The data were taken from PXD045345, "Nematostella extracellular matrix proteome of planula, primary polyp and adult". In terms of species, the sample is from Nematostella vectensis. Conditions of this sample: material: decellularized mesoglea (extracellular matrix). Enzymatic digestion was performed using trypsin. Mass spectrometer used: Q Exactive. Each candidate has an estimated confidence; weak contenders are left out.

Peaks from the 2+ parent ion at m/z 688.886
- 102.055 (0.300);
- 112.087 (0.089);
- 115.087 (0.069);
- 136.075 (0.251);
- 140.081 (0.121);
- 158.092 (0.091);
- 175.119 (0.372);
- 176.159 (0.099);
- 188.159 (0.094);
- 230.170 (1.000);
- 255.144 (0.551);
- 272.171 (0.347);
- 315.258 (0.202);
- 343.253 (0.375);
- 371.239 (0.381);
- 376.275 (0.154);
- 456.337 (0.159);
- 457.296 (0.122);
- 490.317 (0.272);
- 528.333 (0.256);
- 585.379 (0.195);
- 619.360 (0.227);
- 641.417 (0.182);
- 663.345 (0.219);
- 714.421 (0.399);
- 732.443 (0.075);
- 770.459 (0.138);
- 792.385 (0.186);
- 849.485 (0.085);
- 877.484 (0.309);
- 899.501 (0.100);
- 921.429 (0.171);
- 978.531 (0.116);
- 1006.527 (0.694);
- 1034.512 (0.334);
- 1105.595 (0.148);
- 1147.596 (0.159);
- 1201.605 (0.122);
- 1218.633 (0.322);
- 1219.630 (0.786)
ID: (+229.16)-LLEEYEVPR, confident
Theoretical neutral mass: 1375.7550 Da
Explained intensity: 68%
Bond coverage: 8 of 8
Species: Nematostella vectensis
Neutral mass: 1375.757 Da
Residues the ladder does not order: none
Ions assigned:
imm E	102.055
imm R-NH3	112.087
imm Y	136.075
y1-NH3	158.092
y1	175.119
tag ion	230.170
y2-NH3	255.144
y2	272.171
a1	315.258
b1	343.253
y3	371.239
b2	456.337
b3	585.379
y5	663.345
b4	714.421
y6	792.385
a5	849.485
b5	877.484
y7	921.429
a6	978.531
b6	1006.527
y8	1034.512
b7	1105.595